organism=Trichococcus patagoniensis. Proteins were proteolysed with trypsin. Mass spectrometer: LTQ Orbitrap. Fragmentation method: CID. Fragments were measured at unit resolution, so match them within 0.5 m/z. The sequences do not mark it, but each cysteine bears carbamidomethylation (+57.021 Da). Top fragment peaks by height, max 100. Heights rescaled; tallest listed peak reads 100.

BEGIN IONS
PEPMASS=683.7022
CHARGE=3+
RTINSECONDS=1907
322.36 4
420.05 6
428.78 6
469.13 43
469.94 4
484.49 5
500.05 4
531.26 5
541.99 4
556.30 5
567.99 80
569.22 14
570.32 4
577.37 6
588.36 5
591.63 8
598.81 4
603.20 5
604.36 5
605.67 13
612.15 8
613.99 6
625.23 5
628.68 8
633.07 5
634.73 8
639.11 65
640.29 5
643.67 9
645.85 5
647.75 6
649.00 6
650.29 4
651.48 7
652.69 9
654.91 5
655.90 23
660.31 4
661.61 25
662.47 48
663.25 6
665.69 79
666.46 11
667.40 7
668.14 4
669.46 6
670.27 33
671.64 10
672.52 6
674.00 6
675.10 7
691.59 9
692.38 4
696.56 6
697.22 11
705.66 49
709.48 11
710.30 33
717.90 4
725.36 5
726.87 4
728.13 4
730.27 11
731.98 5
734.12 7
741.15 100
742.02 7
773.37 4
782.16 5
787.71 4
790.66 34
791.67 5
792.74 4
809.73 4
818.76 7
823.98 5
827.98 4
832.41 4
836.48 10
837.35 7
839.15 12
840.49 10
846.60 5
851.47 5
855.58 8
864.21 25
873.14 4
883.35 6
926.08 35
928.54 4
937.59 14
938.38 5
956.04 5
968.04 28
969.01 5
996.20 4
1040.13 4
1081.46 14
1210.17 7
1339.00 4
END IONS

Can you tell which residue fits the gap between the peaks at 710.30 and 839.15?
The two peaks differ by 128.85; this matches glutamate (E), residue mass 129.04.

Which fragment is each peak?
* 469.13 = y3 +M(ox)M(ox)R
* 567.99 = y4 +V
* 639.11 = y5 +A
* 710.30 = y6 +A
* 839.15 = y7 +E
* 968.04 = y8 +E
* 818.76 = y14²⁺
* 926.08 = y16²⁺ +TI
* 605.67 = b11²⁺
* 670.27 = b12²⁺ +E
* 705.66 = b13²⁺ +A
* 741.15 = b14²⁺ +A
* 790.66 = b15²⁺ +V
* 864.21 = b16²⁺ +M(ox)
* 937.59 = b17²⁺ +M(ox)
* 661.61 = b12-H2O²⁺ or b12-NH3²⁺
* 1081.46 = b10 or y9
* 469.94 = y3+i
* 640.29 = y5+i
* 969.01 = y8+i

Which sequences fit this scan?
  VVTINKEALLEEAAVM(ox)M(ox)R - 0.99